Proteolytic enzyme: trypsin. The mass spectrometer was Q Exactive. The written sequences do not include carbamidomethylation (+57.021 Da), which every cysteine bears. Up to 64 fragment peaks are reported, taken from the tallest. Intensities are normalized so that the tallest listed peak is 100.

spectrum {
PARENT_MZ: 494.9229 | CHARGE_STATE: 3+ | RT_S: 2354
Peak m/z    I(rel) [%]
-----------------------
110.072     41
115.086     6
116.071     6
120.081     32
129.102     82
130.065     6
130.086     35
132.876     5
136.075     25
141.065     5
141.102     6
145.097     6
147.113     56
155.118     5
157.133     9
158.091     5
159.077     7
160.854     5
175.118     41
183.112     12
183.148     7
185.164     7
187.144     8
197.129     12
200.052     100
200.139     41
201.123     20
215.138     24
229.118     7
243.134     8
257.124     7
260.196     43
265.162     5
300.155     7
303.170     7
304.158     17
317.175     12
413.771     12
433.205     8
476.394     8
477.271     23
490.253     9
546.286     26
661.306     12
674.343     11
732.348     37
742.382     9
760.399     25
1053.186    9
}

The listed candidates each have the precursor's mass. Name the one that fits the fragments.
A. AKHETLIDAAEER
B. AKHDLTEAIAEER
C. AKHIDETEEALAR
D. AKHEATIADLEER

D - AKHEATIADLEER. Looking at matched b and y ions, we get 4 for A, 4 for B, 2 for C and 7 for D.

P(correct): 0.98
Fragment annotation: imm. H 110.07; y1-NH3 158.09; y1 175.12; b2-NH3 183.11; b2 200.14; int. IAD 300.16; y2 304.16; y3 433.21; y4 546.29; y5 661.31; y6 732.35